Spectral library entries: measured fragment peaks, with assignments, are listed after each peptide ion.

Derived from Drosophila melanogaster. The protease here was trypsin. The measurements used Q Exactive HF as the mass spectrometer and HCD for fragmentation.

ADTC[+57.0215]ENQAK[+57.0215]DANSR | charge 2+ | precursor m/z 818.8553
(119.082,8)
(133.043,17) = imm. C(cam)
(141.066,6)
(159.076,5) = a2
(175.119,18) = y1
(187.071,14) = b2
(199.072,6)
(220.123,10)
(234.090,5) = internal TC[+57.0215]-CO
(262.086,22) = internal TC[+57.0215]
(262.151,21) = y2
(270.109,10) = b3-H2O
(287.135,17)
(288.118,16) = b3
(290.080,12) = internal C[+57.0215]E
(300.119,6)
(305.146,8)
(339.130,9)
(376.194,28) = y3
(391.129,9) = internal TC[+57.0215]E
(404.124,9) = internal C[+57.0215]EN
(430.139,10) = b4-H2O
(447.232,93) = y4
(448.151,8) = b4
(486.180,9)
(530.762,16) = y9++
(545.236,5) = y5-NH3
(559.181,7) = b5-H2O
(562.259,100) = y5
(577.192,15) = b5
(586.775,8) = y10-NH3++
(595.285,10) = y10++
(666.791,5) = y11-NH3++
(667.291,6) = y11-NH3++ M+1
(674.218,5)
(675.304,22) = y11++
(691.236,9) = b6
(708.279,7)
(717.312,18) = y12-NH3++
(725.823,45) = y12++
(747.376,82) = y6
(773.386,6)
(783.337,13) = y13++
(787.828,7)
(796.342,15)
(801.350,9)
(801.833,11)
(802.264,9) = b7-NH3
(809.852,15) = p-H2O++
(810.345,35) = p-NH3++
(873.311,5) = b8-NH3
(890.339,5) = b8
(928.468,6) = y8-H2O
(929.450,20) = y8-NH3
(946.472,39) = y8
(1026.469,5)
(1043.489,17) = y9-NH3
(1060.515,66) = y9
(1171.541,7) = y10-H2O
(1172.532,16) = y10-NH3
(1189.558,41) = y10
(1190.543,28)
(1191.511,10)
(1349.589,12) = y11
Posterior probability: 0.90

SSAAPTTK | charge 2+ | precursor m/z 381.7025
(55.234,7)
(55.254,8)
(55.257,13)
(55.270,13)
(55.273,9)
(55.275,7)
(55.298,7)
(57.401,8)
(57.404,8)
(57.417,8)
(57.460,7)
(59.671,7)
(59.674,13)
(59.750,7)
(60.045,73) = a1
(70.066,24) = imm. P
(72.082,48)
(84.045,23)
(84.082,74) = imm. K-NH3
(86.097,95)
(101.072,7)
(102.056,34)
(110.072,16)
(115.087,98)
(120.081,18)
(128.071,18)
(129.066,45)
(129.103,81) = y1-H2O
(130.086,49) = y1-NH3
(131.082,19)
(143.082,47)
(147.077,100) = a2
(147.113,83) = y1
(157.061,22) = b2-H2O
(159.077,24)
(167.082,18)
(173.129,30)
(175.072,52) = b2
(183.113,45)
(193.098,7)
(204.135,9)
(211.108,21)
(218.151,16)
(220.217,50)
(223.634,8) = y4++
(228.099,42) = b3-H2O
(246.108,8) = b3
(248.162,38) = y2
(253.094,67)
(262.140,30)
(282.145,7)
(326.137,7)
(363.177,20)
(372.183,20)
(390.199,16)
(418.230,9)
(428.251,15) = y4-H2O
(446.261,70) = y4
(461.238,17)
(505.263,16)
(517.300,24) = y5
(533.259,16)
(588.339,27) = y6
(620.286,8)
Posterior probability: 0.98